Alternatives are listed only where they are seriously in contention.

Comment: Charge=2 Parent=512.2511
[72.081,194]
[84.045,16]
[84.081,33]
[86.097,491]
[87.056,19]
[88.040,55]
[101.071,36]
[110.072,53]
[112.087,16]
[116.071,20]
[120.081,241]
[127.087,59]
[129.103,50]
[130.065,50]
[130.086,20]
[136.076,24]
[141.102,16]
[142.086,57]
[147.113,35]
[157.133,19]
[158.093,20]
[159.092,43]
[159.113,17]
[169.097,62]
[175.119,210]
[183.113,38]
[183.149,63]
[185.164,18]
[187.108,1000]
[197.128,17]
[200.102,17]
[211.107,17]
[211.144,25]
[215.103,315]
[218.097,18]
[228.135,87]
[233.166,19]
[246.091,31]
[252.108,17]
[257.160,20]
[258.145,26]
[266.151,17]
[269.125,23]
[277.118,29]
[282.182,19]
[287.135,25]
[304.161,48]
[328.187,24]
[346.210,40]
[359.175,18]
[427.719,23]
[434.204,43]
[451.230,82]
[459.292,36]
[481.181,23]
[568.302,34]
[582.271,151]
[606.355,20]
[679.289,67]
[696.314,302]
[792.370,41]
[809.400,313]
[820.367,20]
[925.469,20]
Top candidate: DVLNMFER (99%)
Modified residues: none; Elemental formula: C44H70N12O14S; Calculated mass: 1022.4855 Da; Precursor error: +2.1 ppm; Matched intensity: 77%; From protein: Rab GDP dissociation inhibitor (gdi-1, Q2V4S2); Protein's organism: Caenorhabditis elegans
Matched peaks:
[72.081,194] <V immonium>
[84.045,16] <E-18 immonium>
[84.081,33] <?>
[86.097,491] <L/I immonium>
[87.056,19] <N immonium>
[88.040,55] <a1>
[101.071,36] <?>
[110.072,53] <?>
[112.087,16] <R-17 immonium>
[116.071,20] <?>
[120.081,241] <F immonium>
[127.087,59] <?>
[129.103,50] <?>
[130.065,50] <?>
[130.086,20] <?>
[136.076,24] <?>
[141.102,16] <?>
[142.086,57] <?>
[147.113,35] <?>
[157.133,19] <?>
[158.093,20] <y1-17>
[159.092,43] <?>
[159.113,17] <?>
[169.097,62] <?>
[175.119,210] <y1>
[183.113,38] <?>
[183.149,63] <?>
[185.164,18] <?>
[187.108,1000] <a2>
[197.128,17] <?>
[200.102,17] <?>
[211.107,17] <?>
[211.144,25] <?>
[215.103,315] <b2>
[218.097,18] <internal NM-28>
[228.135,87] <internal LN>
[233.166,19] <?>
[246.091,31] <internal NM>
[252.108,17] <?>
[257.160,20] <?>
[258.145,26] <?>
[266.151,17] <?>
[269.125,23] <?>
[277.118,29] <internal FE>
[282.182,19] <?>
[287.135,25] <y2-17>
[304.161,48] <y2>
[328.187,24] <b3>
[346.210,40] <?>
[359.175,18] <internal LNM>
[427.719,23] <?>
[434.204,43] <y3-17>
[451.230,82] <y3>
[459.292,36] <?>
[481.181,23] <?>
[568.302,34] <?>
[582.271,151] <y4>
[606.355,20] <?>
[679.289,67] <y5-17>
[696.314,302] <y5>
[792.370,41] <y6-17>
[809.400,313] <y6>
[820.367,20] <?>
[925.469,20] <?>

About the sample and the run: Species listed for the study: Caenorhabditis elegans and Homo sapiens. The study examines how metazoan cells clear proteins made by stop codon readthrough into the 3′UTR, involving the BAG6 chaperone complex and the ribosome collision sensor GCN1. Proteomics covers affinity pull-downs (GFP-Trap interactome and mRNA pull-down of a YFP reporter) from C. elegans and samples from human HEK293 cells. The proteins were cleaved with trypsin. Instrument used: Q Exactive HF. Fragmentation used: HCD.